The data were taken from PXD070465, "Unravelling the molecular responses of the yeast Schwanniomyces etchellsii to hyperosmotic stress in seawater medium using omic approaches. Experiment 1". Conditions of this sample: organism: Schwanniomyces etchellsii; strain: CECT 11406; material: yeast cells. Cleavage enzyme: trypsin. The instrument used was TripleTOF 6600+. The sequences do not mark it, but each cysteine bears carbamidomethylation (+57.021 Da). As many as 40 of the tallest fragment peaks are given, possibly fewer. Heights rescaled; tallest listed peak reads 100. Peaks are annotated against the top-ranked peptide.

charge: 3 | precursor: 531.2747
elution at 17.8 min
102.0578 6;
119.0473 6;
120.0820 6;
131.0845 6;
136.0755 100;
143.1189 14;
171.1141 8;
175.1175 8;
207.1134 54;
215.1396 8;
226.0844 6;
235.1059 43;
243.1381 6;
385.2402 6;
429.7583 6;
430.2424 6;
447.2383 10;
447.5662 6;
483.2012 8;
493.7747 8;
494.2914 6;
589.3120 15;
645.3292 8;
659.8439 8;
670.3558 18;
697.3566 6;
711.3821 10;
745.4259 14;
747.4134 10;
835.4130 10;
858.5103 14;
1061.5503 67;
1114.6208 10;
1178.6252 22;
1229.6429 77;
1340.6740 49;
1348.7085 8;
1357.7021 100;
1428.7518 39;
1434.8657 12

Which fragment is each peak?
1357.7021 y12+, 136.0755 Imm-Y, 1229.6429 y11+, 207.1134 a2+, 1340.6740 y12-NH3+, 235.1059 b2+, 1428.7518 y13+, 670.3558 y12-H2O++, 858.5103 y7+, 745.4259 y6+, 1114.6208 y10+, 175.1175 y1+, 429.7583 y7++

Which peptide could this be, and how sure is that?
YAQDGAQIEKELAR - confident

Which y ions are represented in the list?
y1, y6, y7, y10, y11, y12 and y13.

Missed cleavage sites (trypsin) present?
Missed cleavage count: 1; located after K10.

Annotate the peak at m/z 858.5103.
Peak at m/z 858.5103, assigned y7+: the last 7 residues (IEKELAR), charge 1+.

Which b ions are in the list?
b2.